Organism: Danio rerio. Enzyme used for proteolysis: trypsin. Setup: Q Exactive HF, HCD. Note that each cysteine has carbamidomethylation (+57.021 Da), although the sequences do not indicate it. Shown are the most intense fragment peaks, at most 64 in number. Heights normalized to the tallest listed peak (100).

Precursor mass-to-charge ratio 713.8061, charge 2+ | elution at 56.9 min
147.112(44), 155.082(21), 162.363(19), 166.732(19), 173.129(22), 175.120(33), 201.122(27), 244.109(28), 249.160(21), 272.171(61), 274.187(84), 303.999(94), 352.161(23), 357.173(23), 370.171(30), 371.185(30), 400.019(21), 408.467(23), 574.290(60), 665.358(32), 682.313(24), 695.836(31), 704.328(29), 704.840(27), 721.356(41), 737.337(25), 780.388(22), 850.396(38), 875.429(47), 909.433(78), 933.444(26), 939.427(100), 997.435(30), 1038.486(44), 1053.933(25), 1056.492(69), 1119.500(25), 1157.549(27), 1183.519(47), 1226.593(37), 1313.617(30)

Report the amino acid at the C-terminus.
Arginine (R)

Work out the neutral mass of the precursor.
1425.598 Da, i.e. (m/z − 1.00728) × 2.

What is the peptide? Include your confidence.
GWGEM[Oxidation]EFGAGDVR
Confidence: secure, 99%

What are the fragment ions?
175.12  y1+
274.19  y2+
574.29  y6+
721.36  y7+
850.40  y8+
997.44  y9+
1183.52  y11+
244.11  b2+
704.33  y7-NH3+
933.44  y9-CH4SO+
1119.50  y11-CH4SO+

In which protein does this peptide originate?
DnaJ homolog subfamily C member 11 (dnajc11b, H9GYR4), residues 208 to 220.